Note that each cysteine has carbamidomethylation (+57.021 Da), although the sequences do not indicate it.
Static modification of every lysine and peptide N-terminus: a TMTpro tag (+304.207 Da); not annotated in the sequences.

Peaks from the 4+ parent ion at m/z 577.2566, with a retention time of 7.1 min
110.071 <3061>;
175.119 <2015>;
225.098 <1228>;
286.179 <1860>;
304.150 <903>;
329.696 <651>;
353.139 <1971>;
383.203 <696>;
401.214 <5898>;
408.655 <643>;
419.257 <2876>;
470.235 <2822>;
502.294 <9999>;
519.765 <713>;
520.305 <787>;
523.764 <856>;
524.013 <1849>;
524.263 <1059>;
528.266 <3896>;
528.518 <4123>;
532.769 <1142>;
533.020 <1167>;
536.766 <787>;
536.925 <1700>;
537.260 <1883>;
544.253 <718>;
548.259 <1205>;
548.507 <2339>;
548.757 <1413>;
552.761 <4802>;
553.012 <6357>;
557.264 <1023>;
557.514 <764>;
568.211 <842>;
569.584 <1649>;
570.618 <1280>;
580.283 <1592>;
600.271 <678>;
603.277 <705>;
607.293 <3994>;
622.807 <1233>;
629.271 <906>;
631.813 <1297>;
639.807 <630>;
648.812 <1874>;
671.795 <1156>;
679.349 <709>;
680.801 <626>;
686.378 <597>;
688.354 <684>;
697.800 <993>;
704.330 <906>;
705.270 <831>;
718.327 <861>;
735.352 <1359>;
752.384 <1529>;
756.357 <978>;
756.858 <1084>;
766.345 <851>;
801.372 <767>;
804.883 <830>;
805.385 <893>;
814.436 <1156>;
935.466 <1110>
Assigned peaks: y1 +R at 175.119, y3 +PE at 401.214, y4 +S[+79.9663] at 568.211, y5 +H at 705.270, y5(2+) at 353.139, y10(2+) at 629.271, y11(2+) +H at 697.800, y14(3+) +PSQ at 569.584, b1 +N at 419.257, b2 +T[+79.9663] at 600.271, b9(2+) at 680.801, b11(2+) +IQ at 801.372, y3-H2O at 383.203, y4-H3PO4 at 470.235, y5-H3PO4 at 607.293, y5-H3PO4(2+) at 304.150, y6-H3PO4 at 735.352, y6-NH3(2+) at 408.655, y8-H3PO4 at 935.466, y9-H3PO4(2+) at 536.766, y10-H3PO4(2+) at 580.283, y11-H3PO4(2+) at 648.812, y13-H3PO4(2+) at 756.357, y14-H3PO4(2+) at 804.883, b2-H3PO4 at 502.294, b4-H3PO4 at 686.378, b4-H2O at 766.345, b5-H3PO4 at 814.436, b7-H3PO4(2+) at 519.765, b9-H3PO4(2+) at 631.813, b9-H2O(2+) at 671.795, b10-H3PO4(2+) at 688.354, b11-H3PO4(2+) at 752.384, parent-H3PO4(4+) at 552.761, internal HS at 225.098, imm(H) at 110.071, parent-H3PO4(4+) isotope at 553.012, y13-H3PO4(2+) isotope at 756.858, y14-H3PO4(2+) isotope at 805.385
Putative peptide: NT[+79.9663]PSQHSHSIQHS[+79.9663]PER [98%]
Monoisotopic mass: 2304.9963 Da
Bonds covered: 9 of 15
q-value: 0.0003
Neutral mass: 2304.997 Da
Order not shown by the fragments: P3-Q5, S7-S9, I10-Q11, P14-E15

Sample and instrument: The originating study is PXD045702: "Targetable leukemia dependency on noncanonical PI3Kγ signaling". The sample originates from Homo sapiens. Proteolysis: trypsin. Note that the data were acquired on Orbitrap Fusion Lumos with HCD fragmentation.